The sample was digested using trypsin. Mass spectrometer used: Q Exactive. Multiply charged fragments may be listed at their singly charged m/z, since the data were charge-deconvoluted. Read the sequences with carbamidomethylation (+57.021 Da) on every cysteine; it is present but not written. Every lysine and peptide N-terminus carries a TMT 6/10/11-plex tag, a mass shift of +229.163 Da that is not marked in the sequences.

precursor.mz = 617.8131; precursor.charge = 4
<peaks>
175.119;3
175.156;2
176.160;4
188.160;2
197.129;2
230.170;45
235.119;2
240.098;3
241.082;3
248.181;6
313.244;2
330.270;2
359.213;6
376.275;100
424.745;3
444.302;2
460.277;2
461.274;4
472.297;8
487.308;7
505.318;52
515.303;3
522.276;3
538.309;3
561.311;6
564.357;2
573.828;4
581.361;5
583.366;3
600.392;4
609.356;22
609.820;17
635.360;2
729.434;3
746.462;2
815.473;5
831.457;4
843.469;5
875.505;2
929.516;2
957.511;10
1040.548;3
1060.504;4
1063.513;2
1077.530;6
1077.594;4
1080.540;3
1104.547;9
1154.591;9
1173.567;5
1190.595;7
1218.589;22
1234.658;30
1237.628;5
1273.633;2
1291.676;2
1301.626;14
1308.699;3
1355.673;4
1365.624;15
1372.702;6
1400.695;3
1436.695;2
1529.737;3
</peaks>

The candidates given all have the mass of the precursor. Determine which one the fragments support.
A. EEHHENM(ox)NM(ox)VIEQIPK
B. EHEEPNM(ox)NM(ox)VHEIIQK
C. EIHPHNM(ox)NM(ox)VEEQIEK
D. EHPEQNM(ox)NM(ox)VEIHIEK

Answer: C (EIHPHNM(ox)NM(ox)VEEQIEK). Matches among the b and y ions: 2 for A, 2 for B, 12 for C and 3 for D.

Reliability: 99%
Ion assignments:
376.275 → y1
505.318 → y2
230.170 → whole tag
1218.589 → b8
609.356 → b3
1365.624 → b9
1301.626 → b9-CH4SO
957.511 → b6
1104.547 → b7
1154.591 → b8-CH4SO
472.297 → b2
1190.595 → a8
487.308 → y2-H2O
359.213 → b1
815.473 → a5
843.469 → b5
581.361 → a3
600.392 → y3-H2O
1400.695 → b10-CH4SO
1529.737 → b11-CH4SO
729.434 → y4-NH3
1040.548 → b7-CH4SO
929.516 → a6
875.505 → y5
235.119 → internal-HP
444.302 → a2
746.462 → y4